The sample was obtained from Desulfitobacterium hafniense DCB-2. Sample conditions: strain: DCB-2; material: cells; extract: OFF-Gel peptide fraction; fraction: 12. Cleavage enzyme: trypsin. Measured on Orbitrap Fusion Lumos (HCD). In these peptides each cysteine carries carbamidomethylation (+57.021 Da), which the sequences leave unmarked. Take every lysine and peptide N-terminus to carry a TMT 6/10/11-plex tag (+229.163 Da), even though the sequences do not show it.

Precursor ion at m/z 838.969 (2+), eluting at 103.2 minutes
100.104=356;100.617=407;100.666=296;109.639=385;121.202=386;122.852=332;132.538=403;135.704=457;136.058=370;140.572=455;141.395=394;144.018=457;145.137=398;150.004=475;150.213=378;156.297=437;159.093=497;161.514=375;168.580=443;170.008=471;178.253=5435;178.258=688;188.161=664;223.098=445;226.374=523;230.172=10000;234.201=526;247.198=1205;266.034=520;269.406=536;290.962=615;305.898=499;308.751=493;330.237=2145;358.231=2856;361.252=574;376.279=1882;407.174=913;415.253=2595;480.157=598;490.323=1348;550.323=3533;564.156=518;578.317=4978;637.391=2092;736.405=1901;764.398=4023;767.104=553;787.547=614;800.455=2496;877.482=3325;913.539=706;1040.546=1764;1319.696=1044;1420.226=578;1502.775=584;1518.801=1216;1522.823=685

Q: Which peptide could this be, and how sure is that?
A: QGYWLYFNK
Conf.: firm

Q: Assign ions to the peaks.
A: 159.093: imm. W; 230.172: cleaved tag; 330.237: a1; 358.231: b1; 376.279: y1; 407.174: GYW internal; 415.253: b2; 490.323: y2; 550.323: a3; 578.317: b3; 637.391: y3; 736.405: a4; 764.398: b4; 800.455: y4; 877.482: b5; 913.539: y5; 1040.546: b6; 1319.696: y8

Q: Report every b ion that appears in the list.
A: b1, b2, b3, b4, b5 and b6.

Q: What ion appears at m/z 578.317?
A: m/z 578.317 is b3: the first 3 residues (QGY), charge 1+.